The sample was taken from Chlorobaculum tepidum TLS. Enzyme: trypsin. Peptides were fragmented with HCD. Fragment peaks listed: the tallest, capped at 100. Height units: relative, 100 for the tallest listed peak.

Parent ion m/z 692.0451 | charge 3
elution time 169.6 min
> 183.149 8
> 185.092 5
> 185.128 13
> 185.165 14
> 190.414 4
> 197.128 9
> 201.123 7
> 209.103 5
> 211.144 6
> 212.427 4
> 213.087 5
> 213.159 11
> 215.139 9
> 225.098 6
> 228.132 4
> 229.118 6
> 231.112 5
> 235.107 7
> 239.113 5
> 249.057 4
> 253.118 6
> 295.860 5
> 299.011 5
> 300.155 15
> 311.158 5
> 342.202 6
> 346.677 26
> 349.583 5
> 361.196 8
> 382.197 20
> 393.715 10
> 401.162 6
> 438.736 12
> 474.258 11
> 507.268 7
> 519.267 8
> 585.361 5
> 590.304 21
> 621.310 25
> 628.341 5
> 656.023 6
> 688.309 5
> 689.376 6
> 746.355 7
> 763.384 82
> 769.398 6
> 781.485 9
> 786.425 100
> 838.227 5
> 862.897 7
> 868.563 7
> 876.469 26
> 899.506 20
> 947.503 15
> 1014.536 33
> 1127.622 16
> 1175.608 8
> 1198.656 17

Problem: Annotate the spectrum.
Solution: y2 +WR = 361.196, y4 +GT = 519.267, y5 +A = 590.304, y6 +V = 689.376, y7 +P = 786.425, y7^2+ = 393.715, y8 +L = 899.506, y9 +D = 1014.536, y10 +L = 1127.622, y11 +A = 1198.656, b2 +HA = 209.103, b5 +NAL = 507.268, b6 +N = 621.310, b6^2+ = 311.158, b7^2+ +A = 346.677, b8 +A = 763.384, b8^2+ = 382.197, b9 +I = 876.469, b9^2+ = 438.736, b10 +A = 947.503, b10^2+ = 474.258, b12 +LD = 1175.608, y7-NH3 = 769.398, b8-NH3 = 746.355, internal LP-CO = 183.149, internal AL = 185.128, internal PV = 197.128, internal LD-CO = 201.123, internal LP = 211.144, internal LN = 228.132, internal LD = 229.118, internal ALD = 300.155, internal LDL = 342.202

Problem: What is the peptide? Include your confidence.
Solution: HANALNAAIALDLPVAGTWR
Chance of being right: 99%

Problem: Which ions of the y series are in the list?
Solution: y2, y4, y5, y6, y7, y8, y9, y10 and y11.

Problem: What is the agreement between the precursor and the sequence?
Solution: The mass error is +0.7 ppm, as the calculated m/z is 692.0446.

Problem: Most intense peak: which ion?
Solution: What appears at m/z 786.425 is y7, namely the last 7 residues (PVAGTWR), charge 1+.